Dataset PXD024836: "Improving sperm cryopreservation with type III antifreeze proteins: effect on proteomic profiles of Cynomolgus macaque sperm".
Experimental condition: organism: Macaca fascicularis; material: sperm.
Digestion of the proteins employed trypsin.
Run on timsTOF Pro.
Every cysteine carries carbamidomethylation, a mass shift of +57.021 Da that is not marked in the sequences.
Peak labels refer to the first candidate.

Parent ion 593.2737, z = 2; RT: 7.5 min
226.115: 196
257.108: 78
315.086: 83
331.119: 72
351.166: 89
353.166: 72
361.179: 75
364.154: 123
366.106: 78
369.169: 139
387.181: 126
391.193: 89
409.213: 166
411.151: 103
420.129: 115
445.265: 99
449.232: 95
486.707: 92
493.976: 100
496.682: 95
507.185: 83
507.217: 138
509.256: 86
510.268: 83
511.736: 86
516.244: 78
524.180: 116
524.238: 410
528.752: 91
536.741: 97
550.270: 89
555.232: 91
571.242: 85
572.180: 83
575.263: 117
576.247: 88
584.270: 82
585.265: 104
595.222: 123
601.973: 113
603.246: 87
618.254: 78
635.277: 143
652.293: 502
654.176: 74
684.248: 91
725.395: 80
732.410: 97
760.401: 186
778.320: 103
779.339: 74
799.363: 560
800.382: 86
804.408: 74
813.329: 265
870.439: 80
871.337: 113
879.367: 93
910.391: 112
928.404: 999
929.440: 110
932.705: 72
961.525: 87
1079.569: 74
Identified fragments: y7+ 928.404 | y6+ 799.363 | y5+ 652.293 | y4+ 524.238 | y3+ 409.213 | y5-NH3+ 635.277 | b3-H2O+ 369.169 | y4-NH3+ 507.217 | b3+ 387.181 | y7-H2O+ 910.391 | y8++ 528.752 | prec-H2O++ 584.270 | b4-H2O+ 516.244
Suggested sequence: EKEFQDYAR
Probability: 99%
Modified residues: none
Calculated monoisotopic mass: 1184.5462 Da
Explained intensity: 41%
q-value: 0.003
Observed mass: 1184.533 Da
Order taken from the database: Y7-R9